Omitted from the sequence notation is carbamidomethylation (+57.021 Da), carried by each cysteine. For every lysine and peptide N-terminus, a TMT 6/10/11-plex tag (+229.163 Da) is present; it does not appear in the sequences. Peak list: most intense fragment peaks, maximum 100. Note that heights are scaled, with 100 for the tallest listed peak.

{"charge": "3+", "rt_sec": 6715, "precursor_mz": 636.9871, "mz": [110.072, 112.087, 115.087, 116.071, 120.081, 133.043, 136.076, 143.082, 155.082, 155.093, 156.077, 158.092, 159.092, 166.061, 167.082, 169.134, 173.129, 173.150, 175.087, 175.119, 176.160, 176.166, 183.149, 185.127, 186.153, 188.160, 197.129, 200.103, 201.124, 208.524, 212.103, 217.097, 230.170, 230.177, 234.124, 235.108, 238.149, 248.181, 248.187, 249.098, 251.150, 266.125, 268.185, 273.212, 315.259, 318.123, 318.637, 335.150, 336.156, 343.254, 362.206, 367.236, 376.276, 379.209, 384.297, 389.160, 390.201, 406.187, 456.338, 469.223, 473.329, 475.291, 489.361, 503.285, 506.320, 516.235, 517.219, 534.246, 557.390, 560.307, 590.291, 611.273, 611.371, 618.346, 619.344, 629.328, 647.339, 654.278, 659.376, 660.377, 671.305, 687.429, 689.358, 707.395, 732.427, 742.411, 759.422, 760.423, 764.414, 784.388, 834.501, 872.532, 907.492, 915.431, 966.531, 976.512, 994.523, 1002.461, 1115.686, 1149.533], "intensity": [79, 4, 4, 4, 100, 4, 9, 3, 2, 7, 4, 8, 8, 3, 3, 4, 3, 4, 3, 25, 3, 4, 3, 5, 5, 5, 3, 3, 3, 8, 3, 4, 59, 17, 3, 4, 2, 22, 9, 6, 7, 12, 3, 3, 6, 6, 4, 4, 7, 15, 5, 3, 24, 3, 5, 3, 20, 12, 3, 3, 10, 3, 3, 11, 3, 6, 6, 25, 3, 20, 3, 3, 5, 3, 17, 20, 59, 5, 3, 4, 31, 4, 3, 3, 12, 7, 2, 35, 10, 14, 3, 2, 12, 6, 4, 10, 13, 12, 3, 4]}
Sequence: CLGSLFSMLHQACR
ID confidence: confident, 99%
Theoretical neutral mass: 1907.9371 Da
Precursor mass error: +1.2 ppm
Cleavages seen: 13 of 13
Source protein: Cytoplasmic dynein 1 heavy chain 1 (DYNC1H1, Q14204)
Neutral mass: 1907.939 Da
Residues whose order the peaks leave open: none
Explained peaks:
y1 175.119
y2 335.150
y3 406.187
y4 534.246
y5 671.305
y5++ 336.156
y6 784.388
y7 915.431
y8 1002.461
y9 1149.533
b1 390.201
b2 503.285
b3 560.307
b4 647.339
b5 760.423
b6 907.492
b7 994.523
y1-NH3 158.092
y2-NH3 318.123
y3-NH3 389.160
y4-H2O 516.235
y4-NH3 517.219
y5-NH3 654.278
b4-H2O 629.328
b5-H2O 742.411
b7-H2O 976.512
a1 362.206
a2 475.291
a4 619.344
a5 732.427
a7 966.531
SL-CO internal 173.129
QA internal 200.103
SL internal 201.124
FS-H2O internal 217.097
FS internal 235.108
LH internal 251.150
HQ internal 266.125
LHQ internal 379.209
SMLH internal 469.223
imm(H) 110.072
imm(R-NH3) 112.087
imm(F) 120.081
imm(C(cam)) 133.043
whole tag 230.170

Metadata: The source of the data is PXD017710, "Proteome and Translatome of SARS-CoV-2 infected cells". Derived from Homo sapiens. Sample conditions: run type: fraction series; material: cells; fraction: 8. Digestion protease: trypsin. How were the spectra acquired? On Q Exactive HF, using HCD.